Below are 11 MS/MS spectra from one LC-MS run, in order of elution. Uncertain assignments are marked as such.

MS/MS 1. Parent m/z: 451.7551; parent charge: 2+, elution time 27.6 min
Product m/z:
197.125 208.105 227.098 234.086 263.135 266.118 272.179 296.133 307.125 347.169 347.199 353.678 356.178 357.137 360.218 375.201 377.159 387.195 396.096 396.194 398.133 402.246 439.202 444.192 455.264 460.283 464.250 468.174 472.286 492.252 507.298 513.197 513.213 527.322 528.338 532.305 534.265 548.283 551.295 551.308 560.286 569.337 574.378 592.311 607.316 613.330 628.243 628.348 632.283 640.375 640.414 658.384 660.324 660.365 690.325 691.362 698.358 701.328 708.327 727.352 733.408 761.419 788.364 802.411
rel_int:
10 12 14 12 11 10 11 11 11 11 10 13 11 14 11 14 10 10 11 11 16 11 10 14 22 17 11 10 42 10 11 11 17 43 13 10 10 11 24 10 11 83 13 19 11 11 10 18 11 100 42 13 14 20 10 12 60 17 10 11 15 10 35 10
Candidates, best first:
* YVAPPSLR	0.90
Bonds covered: 3 of 7 | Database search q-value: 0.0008 | Order taken from the database: Y1-V2, P5-R8
Explained peaks: b2 263.135 | y4-NH3 455.264 | y4 472.286 | y5 569.337 | y6 640.375

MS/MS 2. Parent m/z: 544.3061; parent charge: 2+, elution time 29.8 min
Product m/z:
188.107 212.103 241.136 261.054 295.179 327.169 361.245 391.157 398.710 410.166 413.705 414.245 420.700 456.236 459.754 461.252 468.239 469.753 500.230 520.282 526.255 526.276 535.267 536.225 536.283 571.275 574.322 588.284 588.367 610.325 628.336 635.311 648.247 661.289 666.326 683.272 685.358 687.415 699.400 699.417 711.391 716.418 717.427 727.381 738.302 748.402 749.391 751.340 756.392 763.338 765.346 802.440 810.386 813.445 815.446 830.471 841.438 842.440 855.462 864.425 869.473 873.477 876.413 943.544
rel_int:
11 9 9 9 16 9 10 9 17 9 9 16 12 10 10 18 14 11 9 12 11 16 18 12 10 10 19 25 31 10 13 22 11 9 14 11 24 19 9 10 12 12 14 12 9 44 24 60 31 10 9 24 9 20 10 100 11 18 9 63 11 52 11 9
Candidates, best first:
* SGLNQNLTLK	0.99
Bonds covered: 5 of 9 | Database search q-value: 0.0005 | Order taken from the database: S1-G2, N6-L7, T8-K10
Explained peaks: y3 361.245 | y5 588.367 | y6-NH3 699.400 | y6 716.418 | b7 727.381 | y7-NH3 813.445 | y7 830.471 | y8 943.544

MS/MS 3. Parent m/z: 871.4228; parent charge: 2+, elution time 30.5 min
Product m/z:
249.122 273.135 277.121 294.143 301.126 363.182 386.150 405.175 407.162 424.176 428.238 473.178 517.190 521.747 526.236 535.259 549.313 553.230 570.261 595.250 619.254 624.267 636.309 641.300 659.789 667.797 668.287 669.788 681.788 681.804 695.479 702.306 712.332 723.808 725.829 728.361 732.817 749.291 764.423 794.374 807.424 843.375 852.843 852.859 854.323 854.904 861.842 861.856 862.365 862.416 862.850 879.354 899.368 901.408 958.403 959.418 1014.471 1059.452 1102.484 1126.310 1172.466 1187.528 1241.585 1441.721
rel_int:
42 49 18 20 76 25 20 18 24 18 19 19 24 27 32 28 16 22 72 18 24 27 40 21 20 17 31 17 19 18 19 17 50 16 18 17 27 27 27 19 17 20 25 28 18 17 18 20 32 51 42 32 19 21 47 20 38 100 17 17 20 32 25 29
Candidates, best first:
* HYTVNLNTYTATDTK	0.90
Bonds covered: 6 of 14 | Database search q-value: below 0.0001 | Order taken from the database: H1-Y2, T3-V4, N5-L6, N7-Y9, A11-T12, D13-K15
Explained peaks: a2 273.135 | b2 301.126 | y3 363.182 | y5 535.259 | y6 636.309 | b12-NH3^2+ 681.804 | b6 728.361 | y14-NH3^2+ 794.374 | precursor-H2O^2+ 862.416 | y9 1014.471 | y11 1241.585 | y13 1441.721

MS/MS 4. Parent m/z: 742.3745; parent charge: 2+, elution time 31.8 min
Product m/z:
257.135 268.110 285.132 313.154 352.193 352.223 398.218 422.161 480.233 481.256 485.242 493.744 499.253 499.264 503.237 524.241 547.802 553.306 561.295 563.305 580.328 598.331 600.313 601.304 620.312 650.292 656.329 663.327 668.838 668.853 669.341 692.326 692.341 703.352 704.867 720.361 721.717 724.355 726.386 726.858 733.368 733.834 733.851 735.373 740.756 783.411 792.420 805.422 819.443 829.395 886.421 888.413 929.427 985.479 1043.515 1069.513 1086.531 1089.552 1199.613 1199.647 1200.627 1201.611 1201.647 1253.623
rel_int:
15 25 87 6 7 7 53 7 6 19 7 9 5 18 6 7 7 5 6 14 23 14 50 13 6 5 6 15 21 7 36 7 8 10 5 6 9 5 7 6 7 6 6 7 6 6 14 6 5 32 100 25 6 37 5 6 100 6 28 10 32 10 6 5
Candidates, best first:
* FHITVGHETVMGR	0.99
Bonds covered: 9 of 12 | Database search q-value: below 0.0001 | Order taken from the database: T9-V10, M11-R13
Explained peaks: a2 257.135 | b2 285.132 | internal HIT 352.193 | b3 398.218 | b4-H2O 481.256 | b4 499.264 | b10^2+ 561.295 | y5 563.305 | b5-H2O 580.328 | b5 598.331 | y11^2+ 600.313 | y12^2+ 668.838 | y6 692.341 | precursor-H2O^2+ 733.368 | precursor-NH3^2+ 733.851 | b7 792.420 | y7 829.395 | y8 886.421 | y9 985.479 | y10-NH3 1069.513 | y10 1086.531 | y11 1199.613

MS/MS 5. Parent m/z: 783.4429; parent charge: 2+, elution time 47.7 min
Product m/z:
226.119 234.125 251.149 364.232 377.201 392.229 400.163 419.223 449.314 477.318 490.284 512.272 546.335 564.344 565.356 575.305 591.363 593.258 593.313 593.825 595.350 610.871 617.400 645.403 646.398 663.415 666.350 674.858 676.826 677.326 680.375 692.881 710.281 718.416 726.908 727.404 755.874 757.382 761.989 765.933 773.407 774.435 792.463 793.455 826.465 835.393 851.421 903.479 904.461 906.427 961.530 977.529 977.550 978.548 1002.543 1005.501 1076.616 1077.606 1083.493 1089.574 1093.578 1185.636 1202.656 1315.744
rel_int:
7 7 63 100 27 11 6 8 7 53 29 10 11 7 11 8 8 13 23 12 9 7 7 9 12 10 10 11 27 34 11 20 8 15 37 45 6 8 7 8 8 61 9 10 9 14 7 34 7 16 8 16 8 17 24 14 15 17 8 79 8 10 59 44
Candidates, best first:
* LHLLSVEGQVIETK	0.99
Bonds covered: 10 of 13 | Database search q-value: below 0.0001 | Order taken from the database: G8-Q9, E12-K14
Explained peaks: b2 251.149 | b3 364.232 | y3 377.201 | b4 477.318 | y4 490.284 | b5-H2O 546.335 | b5 564.344 | y11-NH3^2+ 593.313 | b11^2+ 595.350 | b6-H2O 645.403 | b6 663.415 | y13^2+ 726.908 | y13^2+ isotope 727.404 | y7 774.435 | b7 792.463 | y8 903.479 | b9 977.550 | y9 1002.543 | b10 1076.616 | y10 1089.574 | y11-NH3 1185.636 | y11 1202.656 | y12 1315.744

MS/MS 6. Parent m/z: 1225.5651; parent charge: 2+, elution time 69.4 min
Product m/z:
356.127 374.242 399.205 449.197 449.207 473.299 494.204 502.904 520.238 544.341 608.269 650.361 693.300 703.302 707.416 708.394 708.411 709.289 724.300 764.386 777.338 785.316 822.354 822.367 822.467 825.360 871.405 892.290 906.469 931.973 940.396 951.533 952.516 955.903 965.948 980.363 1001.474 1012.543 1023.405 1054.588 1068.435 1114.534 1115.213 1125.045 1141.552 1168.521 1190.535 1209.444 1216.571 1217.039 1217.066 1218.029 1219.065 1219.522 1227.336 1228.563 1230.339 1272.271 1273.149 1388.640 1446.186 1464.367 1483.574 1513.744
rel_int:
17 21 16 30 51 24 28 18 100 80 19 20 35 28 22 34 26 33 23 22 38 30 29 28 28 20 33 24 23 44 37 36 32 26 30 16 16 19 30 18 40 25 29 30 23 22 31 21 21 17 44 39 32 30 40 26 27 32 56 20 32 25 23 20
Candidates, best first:
* GDYIASNTDEC(cam)TATLMYAVNLK	0.90
Bonds covered: 8 of 21 | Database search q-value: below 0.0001 | Order taken from the database: G1-I4, S6-T8, E10-T14, L15-M16, A18-V19, N20-K22
Explained peaks: y3 374.242 | b4 449.207 | b5 520.238 | y5 544.341 | b7-H2O 703.302 | y6 707.416 | b8 822.367 | y8 951.533 | y17^2+ 965.948 | y18^2+ 1001.474 | b11-NH3 1209.444 | precursor-H2O^2+ 1216.571 | precursor-NH3^2+ 1217.039 | precursor-H2O^2+ isotope 1217.066 | y13 1513.744

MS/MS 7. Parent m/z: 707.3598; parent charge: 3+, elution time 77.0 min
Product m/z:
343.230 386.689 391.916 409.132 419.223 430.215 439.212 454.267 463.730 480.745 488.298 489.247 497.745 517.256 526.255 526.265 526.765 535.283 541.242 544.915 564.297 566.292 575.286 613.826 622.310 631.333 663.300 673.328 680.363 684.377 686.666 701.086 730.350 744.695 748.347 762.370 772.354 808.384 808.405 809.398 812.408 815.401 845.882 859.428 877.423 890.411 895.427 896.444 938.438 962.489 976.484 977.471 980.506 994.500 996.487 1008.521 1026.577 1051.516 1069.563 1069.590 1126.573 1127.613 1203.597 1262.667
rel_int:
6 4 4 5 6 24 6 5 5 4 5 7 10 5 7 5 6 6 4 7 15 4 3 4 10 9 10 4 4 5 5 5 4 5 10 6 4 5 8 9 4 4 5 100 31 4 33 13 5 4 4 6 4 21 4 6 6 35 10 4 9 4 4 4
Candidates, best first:
* HLELEWSVGPIPVGDTWGK	0.99
Bonds covered: 9 of 18 | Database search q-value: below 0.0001 | Order taken from the database: H1-E5, P10-I11, G14-D15, T16-K19
Explained peaks: y8^2+ 430.215 | b7-H2O^2+ 439.212 | b8^2+ 497.745 | b9-H2O^2+ 517.256 | b9^2+ 526.265 | y10-NH3^2+ 526.765 | y10^2+ 535.283 | b5 622.310 | b11^2+ 631.333 | y6 663.300 | y7 762.370 | b6 808.405 | b15^2+ 815.401 | y8 859.428 | b7-H2O 877.423 | b7 895.427 | b8-H2O 976.484 | b8 994.500 | b9 1051.516 | y10 1069.563 | y11 1126.573

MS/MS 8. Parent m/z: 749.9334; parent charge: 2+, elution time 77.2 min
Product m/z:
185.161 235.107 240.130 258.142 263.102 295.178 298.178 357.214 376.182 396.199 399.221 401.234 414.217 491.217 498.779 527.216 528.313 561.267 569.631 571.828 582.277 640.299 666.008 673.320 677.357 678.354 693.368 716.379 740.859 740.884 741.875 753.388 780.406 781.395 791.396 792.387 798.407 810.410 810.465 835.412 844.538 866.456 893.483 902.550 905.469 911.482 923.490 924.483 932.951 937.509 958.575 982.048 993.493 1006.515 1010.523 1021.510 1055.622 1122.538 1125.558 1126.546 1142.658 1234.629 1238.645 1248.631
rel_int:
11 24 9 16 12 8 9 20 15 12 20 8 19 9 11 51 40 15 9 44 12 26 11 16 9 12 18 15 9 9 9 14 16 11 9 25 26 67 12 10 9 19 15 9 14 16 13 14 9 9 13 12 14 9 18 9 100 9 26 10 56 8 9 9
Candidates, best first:
* GSLVSPGGLQMLLVK	0.90
Bonds covered: 5 of 14 | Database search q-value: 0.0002 | Order taken from the database: G1-L3, L9-K15
Explained peaks: b3-H2O 240.130 | b3 258.142 | b4 357.214 | y10^2+ 528.313 | y11^2+ 571.828 | y7 844.538 | y9 958.575 | y10 1055.622 | y11 1142.658

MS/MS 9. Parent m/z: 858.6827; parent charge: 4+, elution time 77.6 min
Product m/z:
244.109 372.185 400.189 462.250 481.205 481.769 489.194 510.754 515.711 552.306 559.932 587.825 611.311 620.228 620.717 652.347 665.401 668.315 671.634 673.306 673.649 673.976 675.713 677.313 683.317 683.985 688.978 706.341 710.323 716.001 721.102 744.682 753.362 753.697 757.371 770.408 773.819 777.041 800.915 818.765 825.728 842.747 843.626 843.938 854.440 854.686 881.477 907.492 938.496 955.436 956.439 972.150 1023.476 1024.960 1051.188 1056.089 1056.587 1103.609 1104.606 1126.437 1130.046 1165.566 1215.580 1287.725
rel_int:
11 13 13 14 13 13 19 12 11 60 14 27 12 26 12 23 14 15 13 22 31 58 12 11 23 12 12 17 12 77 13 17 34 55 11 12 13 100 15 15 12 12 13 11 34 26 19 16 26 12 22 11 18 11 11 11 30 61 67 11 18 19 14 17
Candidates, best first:
* M(ox)GFHMPPFC(cam)SISHLHLHVLAPVDQLGFLSK	0.65
* MGFHM(ox)PPFC(cam)SISHLHLHVLAPVDQLGFLSK	0.25
The fragments leave the site open.
Explained peaks, assuming the first: b8^2+ 481.205 | b4 489.194 | y10^2+ 552.306 | y11^2+ 587.825 | b5 620.228 | b19^3+ 753.362 | b19^3+ isotope 753.697 | b20^3+ 777.041 | y8 907.492 | b17^2+ 1023.476 | y19^2+ 1056.089 | y10 1103.609 | y10 isotope 1104.606 | y12 1287.725

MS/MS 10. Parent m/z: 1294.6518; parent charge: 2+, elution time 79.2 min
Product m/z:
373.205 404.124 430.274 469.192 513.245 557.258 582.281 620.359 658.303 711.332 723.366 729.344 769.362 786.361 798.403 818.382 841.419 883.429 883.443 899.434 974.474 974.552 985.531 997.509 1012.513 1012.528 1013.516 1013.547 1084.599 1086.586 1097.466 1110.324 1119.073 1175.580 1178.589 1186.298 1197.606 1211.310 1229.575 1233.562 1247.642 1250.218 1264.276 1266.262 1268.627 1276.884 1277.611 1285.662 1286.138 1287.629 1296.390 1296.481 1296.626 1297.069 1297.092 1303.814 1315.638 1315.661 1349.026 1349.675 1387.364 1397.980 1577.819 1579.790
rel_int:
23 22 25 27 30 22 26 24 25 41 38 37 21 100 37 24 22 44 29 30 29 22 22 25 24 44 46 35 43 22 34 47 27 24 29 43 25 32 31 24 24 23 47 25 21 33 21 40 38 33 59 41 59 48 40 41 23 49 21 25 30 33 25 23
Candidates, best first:
* QEVEATAGLLYVDDPNWSGIGVVR	0.90
Bonds covered: 9 of 23 | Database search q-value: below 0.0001 | Order taken from the database: Q1-A5, V12-D14, P15-I20, G21-R24
Explained peaks: y4 430.274 | b4-NH3 469.192 | b5 557.258 | b6 658.303 | b7-H2O 711.332 | b7 729.344 | b8 786.361 | b9 899.434 | b10 1012.528 | y10 1084.599 | b11 1175.580 | precursor-H2O^2+ 1285.662 | precursor-NH3^2+ 1286.138 | y12-H2O 1296.626

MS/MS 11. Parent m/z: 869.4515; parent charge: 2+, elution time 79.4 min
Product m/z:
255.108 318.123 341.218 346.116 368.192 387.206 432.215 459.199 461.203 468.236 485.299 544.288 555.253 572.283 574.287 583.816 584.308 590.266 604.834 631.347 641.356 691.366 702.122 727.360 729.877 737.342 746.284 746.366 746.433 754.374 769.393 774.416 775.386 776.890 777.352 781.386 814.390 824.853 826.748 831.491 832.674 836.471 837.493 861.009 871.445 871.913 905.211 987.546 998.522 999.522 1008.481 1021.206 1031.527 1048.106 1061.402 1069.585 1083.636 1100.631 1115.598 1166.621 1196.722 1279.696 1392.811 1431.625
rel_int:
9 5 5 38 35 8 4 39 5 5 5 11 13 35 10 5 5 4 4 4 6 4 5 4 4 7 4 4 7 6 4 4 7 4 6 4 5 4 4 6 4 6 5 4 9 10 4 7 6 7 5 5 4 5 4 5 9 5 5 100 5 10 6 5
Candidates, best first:
* NAC(cam)LLPAYFAVTEIR	0.90
Bonds covered: 5 of 14 | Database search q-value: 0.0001 | Order taken from the database: N1-C3, Y8-R15
Explained peaks: a3 318.123 | b3 346.116 | internal C(cam)LL 387.206 | b4 459.199 | a5 544.288 | b5-NH3 555.253 | b5 572.283 | y10^2+ 583.816 | y11-H2O^2+ 631.347 | y8 998.522 | y8 isotope 999.522 | y9 1069.585 | y10 1166.621 | y11 1279.696 | y12 1392.811

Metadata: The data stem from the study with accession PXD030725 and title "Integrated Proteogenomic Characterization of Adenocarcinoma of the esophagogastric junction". The sample is from Homo sapiens. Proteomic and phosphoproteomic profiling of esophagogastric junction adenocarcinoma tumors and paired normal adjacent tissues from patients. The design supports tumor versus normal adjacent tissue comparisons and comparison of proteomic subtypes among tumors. Recorded for this sample: material: esophagogastric junction tissue. Proteolysis was carried out with trypsin. Note that the instrument was autoflex.